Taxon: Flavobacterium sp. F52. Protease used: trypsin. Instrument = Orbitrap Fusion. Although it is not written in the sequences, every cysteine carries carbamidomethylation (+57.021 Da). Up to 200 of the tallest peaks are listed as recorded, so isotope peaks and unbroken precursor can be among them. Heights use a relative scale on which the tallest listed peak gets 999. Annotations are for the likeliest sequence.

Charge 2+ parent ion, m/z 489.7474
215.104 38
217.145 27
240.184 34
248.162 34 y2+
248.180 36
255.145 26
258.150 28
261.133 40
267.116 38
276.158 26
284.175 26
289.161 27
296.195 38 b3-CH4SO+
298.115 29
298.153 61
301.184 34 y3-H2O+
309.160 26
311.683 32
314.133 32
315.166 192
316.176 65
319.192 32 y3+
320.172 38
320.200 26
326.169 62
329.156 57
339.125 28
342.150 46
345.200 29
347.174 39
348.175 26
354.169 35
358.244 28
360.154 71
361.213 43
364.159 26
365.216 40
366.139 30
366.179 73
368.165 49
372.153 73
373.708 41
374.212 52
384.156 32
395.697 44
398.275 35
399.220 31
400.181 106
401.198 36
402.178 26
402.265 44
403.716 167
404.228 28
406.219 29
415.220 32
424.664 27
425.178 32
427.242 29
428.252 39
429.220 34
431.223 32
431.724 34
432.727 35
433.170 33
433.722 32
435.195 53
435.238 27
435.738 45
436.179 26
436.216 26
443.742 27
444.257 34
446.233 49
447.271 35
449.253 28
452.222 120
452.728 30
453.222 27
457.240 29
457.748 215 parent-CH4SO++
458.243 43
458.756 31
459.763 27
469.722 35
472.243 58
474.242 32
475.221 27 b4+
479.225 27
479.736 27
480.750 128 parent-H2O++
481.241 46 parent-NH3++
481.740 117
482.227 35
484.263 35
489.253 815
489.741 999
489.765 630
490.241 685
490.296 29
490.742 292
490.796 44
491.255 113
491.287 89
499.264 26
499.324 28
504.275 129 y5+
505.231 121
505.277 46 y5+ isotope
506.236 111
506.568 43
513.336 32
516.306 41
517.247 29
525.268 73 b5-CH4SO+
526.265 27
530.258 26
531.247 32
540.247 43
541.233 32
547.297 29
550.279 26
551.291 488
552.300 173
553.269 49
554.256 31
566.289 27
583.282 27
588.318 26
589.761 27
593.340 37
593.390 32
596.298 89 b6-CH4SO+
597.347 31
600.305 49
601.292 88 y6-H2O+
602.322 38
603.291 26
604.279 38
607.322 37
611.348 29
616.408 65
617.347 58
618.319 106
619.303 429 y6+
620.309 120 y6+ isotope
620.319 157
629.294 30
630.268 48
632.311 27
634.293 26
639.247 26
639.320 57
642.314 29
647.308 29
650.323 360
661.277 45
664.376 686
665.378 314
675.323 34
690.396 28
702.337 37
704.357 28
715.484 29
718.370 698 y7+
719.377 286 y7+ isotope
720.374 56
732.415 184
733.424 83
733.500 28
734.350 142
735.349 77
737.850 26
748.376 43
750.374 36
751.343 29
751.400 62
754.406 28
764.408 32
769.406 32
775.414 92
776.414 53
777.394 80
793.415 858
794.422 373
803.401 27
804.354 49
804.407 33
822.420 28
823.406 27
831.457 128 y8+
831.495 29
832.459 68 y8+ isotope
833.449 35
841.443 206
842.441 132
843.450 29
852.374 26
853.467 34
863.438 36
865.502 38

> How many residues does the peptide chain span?
Residues: 9.

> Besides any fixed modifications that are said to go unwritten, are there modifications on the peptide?
Yes, the following: oxidation on M1.

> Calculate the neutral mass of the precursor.
First m/z − 1.00728, then × 2: 977.480 Da.

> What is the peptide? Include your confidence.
{"M[Oxidation]LVDNAATK": "99%"}
Likely also present: GKELVYNR, charge 2, m/z 489.77; its peaks: y2+ 289.16, b3+ 315.17, b4+ 428.25, y3+ 452.22, y4+ 551.29, y5+ 664.38, y6+ 793.42